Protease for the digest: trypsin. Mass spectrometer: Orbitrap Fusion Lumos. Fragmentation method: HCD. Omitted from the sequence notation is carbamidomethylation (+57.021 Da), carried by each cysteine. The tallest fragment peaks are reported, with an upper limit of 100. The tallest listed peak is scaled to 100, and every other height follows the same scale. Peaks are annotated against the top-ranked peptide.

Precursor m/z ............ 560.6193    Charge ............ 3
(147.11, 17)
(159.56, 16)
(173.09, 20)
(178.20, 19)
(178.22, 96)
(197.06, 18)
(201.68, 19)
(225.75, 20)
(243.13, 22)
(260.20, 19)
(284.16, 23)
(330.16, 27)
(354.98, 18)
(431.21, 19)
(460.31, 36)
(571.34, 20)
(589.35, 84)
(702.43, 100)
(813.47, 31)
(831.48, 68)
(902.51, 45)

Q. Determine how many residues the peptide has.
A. Peptide length = 15 residues.

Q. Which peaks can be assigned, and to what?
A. 147.11 [y1]; 260.20 [y2]; 460.31 [y4]; 589.35 [y5]; 702.43 [y6]; 831.48 [y7]; 902.51 [y8]; 431.21 [b4]; 571.34 [y5-18]; 813.47 [y7-18]; 284.16 [b3-18]; 243.13 [int LE]; 330.16 [int SLE]

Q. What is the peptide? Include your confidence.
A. TSLESMEAEIESLLK, 0.99

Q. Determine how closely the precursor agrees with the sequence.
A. Calc. m/z 560.6184, error +1.5 ppm.

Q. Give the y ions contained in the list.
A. y1, y2, y4, y5, y6, y7 and y8.